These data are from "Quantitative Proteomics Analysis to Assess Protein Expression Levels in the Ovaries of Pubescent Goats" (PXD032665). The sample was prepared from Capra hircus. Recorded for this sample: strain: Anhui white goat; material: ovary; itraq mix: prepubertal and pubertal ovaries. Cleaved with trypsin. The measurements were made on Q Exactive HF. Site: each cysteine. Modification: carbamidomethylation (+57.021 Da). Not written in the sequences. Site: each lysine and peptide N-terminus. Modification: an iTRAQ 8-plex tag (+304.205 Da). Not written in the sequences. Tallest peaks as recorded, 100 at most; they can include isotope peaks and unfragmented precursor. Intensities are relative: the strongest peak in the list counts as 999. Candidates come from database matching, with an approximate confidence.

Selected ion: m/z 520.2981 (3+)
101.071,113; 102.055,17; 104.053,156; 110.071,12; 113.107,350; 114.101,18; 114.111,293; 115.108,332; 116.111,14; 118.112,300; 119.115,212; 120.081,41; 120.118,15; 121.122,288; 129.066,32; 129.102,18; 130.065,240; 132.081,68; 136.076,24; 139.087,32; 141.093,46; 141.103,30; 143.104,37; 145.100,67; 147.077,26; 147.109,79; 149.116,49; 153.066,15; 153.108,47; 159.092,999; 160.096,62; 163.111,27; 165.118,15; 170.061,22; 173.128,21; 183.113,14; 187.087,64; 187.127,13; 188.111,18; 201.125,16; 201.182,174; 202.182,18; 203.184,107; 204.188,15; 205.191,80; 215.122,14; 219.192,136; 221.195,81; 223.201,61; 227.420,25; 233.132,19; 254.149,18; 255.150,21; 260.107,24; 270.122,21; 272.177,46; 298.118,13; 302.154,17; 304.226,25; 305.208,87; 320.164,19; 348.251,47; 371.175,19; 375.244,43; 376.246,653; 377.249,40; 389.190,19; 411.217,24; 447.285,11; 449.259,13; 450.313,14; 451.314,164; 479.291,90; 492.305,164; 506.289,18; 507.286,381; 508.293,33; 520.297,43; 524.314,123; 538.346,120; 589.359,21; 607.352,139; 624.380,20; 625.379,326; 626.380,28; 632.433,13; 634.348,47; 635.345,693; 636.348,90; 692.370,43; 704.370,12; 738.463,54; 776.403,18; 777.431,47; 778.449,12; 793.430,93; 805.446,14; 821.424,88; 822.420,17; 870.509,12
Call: AMQWISSK
Conf.: almost certain
PTMs: only the fixed ones
Chemical formula: C56[13C]14H115N17[15N]2O18S
Monoisotopic mass: 1557.8799 Da
Explained intensity: 70%
Bond coverage: 7 of 7
Neutral mass: 1557.872 Da
Peak identities:
101.071 imm Q
104.053 imm M
113.107 reporter
114.111 reporter
115.108 reporter
116.111 reporter
118.112 reporter
119.115 reporter
120.118 reporter
121.122 reporter
159.092 imm W
160.096 imm W+i
260.107 internal-MQ
305.208 whole tag
348.251 a1
376.246 b1
377.249 b1+i
451.314 y1
479.291 a2
507.286 b2
508.293 b2+i
520.297 precursor^3
538.346 y2
607.352 a3
625.379 y3
626.380 y3+i
635.345 b3
636.348 b3+i
738.463 y4
793.430 a4
821.424 b4